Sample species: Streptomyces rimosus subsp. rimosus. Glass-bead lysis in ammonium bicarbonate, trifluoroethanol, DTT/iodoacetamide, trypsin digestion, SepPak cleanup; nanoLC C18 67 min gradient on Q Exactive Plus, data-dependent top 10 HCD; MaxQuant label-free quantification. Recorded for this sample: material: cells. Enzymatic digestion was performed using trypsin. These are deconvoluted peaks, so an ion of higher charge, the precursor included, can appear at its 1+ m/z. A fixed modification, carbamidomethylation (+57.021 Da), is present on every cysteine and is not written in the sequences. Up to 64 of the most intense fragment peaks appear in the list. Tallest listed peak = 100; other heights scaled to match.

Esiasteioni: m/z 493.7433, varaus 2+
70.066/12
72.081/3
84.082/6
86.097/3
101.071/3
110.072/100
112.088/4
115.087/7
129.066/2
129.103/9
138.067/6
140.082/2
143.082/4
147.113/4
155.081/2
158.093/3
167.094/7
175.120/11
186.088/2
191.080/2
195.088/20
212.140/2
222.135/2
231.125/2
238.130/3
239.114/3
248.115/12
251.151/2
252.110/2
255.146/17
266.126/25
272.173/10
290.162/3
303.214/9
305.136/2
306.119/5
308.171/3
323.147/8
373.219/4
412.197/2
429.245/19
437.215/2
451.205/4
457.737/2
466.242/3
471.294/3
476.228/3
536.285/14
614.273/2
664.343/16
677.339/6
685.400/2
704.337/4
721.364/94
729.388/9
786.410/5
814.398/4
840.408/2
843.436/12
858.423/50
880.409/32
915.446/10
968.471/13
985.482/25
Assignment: AGHGQYTPR (firm, 99%)
Modified residues: none
Calculated mass: 985.4730 Da
Share of listed intensity explained: 67%
Bonds covered: 8 of 8
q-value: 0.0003
Residues the ladder does not order: none
Annotation:
y1: 175.120
y2: 272.173
y3: 373.219
y4: 536.285
y5: 664.343
y6: 721.364
y7: 858.423
y8: 915.446
b2: 129.066
b3: 266.126
b4: 323.147
b5: 451.205
b6: 614.273
y1-NH3: 158.093
y2-NH3: 255.146
y6-NH3: 704.337
y7-H2O: 840.408
b3-H2O: 248.115
b4-H2O: 305.136
a2: 101.071
a3: 238.130
GH-CO internal: 167.094
GQ internal: 186.088
GH internal: 195.088
GHG internal: 252.110
Imm-P: 70.066
Imm-H: 110.072
Imm-R-NH3: 112.088